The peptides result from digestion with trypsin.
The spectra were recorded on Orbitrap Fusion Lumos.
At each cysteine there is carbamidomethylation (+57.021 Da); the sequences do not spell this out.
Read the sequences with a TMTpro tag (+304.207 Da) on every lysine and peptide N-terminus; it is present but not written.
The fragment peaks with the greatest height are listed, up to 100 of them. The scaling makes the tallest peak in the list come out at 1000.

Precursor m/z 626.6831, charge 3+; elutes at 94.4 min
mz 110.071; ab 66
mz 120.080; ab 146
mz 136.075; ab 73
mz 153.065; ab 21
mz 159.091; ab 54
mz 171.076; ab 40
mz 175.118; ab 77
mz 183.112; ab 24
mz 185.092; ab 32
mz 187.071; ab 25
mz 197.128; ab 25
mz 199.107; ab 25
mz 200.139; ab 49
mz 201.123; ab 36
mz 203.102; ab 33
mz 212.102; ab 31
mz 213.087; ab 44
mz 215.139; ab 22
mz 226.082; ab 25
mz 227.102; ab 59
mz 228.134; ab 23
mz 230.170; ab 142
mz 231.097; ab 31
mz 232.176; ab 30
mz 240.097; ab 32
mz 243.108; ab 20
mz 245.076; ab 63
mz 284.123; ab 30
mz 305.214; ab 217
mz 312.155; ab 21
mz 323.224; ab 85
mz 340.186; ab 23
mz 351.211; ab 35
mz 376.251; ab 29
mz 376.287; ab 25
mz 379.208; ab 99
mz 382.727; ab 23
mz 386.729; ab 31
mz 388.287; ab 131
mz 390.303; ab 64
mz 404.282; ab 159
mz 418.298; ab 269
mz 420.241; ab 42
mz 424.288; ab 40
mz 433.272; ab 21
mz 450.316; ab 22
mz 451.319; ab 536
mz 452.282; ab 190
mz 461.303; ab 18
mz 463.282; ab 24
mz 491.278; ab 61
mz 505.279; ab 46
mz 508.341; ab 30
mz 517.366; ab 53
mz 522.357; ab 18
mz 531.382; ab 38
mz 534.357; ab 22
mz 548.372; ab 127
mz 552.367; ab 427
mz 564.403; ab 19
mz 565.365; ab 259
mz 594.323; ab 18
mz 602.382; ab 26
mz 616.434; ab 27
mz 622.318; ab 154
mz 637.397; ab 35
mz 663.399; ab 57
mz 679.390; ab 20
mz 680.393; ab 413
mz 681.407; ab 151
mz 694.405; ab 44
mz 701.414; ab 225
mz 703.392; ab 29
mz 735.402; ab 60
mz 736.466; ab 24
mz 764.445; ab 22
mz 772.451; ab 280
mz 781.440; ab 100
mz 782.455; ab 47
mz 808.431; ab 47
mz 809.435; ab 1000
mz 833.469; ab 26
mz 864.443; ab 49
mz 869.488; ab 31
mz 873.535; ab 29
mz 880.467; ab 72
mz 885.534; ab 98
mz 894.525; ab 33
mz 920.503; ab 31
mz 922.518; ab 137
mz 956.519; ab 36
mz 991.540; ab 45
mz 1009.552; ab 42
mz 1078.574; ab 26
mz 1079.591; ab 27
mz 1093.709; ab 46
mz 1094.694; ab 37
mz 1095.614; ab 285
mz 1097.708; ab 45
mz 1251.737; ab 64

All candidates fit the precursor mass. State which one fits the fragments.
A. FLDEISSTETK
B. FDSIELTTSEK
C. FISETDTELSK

A, namely FLDEISSTETK. Ion matches (b and y): 12 for A, 4 for B and 4 for C.

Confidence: 0.99
Annotation: 120.080 Imm-F, 183.112 IS-H2O internal, 201.123 IS internal, 203.102 TE-CO internal, 213.087 TE-H2O internal, 231.097 TE internal, 245.076 DE internal, 305.214 whole tag, 382.727 y4-H2O 2+, 424.288 a1, 451.319 y1, 452.282 b1, 534.357 y2-H2O, 552.367 y2, 565.365 b2, 663.399 y3-H2O, 680.393 b3, 681.407 y3, 764.445 y4-H2O, 781.440 a4, 782.455 y4, 809.435 b4, 869.488 y5, 894.525 a5, 922.518 b5, 956.519 y6, 991.540 b6-H2O, 1009.552 b6, 1078.574 b7-H2O